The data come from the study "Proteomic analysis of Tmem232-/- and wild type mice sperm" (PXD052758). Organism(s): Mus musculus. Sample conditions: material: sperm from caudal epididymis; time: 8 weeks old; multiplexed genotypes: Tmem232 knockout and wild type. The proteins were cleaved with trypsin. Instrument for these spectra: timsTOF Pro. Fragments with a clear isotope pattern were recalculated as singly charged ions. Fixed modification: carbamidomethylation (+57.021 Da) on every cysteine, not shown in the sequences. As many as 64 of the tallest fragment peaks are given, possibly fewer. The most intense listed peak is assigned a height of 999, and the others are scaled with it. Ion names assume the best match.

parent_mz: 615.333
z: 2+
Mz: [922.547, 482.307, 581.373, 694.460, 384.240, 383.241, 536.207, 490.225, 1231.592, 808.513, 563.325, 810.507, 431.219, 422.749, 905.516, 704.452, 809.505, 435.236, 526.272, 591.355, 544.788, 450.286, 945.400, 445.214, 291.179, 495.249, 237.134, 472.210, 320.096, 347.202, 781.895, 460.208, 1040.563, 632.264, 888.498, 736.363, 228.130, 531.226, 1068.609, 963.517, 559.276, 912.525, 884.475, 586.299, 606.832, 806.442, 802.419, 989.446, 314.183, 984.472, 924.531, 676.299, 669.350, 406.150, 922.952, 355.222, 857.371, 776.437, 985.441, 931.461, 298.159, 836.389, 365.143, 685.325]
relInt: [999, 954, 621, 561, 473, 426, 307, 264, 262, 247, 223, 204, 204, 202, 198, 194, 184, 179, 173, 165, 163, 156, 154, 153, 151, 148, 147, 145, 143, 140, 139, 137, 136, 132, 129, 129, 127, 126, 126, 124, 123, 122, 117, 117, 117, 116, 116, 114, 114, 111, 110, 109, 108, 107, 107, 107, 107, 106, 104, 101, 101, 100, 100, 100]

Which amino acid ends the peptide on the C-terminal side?
The residue is lysine (K).

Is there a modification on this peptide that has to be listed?
No modification to report.

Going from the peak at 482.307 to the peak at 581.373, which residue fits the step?
The match is valine (V): gap 99.066, residue mass 99.068.

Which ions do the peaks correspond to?
y3 (383.241), y4 (482.307), y5 (581.373), y6 (694.460), y7 (808.513), y8 (922.547), b5 (536.207), b9 (984.472), y8-17 (905.516), b6-17 (632.264), precursor-17^2+ (606.832), SYN internal (365.143)

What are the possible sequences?
GSYNNIVVHVK (confidence 0.99)

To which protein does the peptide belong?
Laminin subunit alpha-2 (Lama2, Q60675), residues 2161 to 2171.

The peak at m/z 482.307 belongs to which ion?
The peak at m/z 482.307 is y4: the last 4 residues (VHVK), charge 1+.

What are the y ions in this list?
y3, y4, y5, y6, y7 and y8.

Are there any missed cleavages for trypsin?
None present.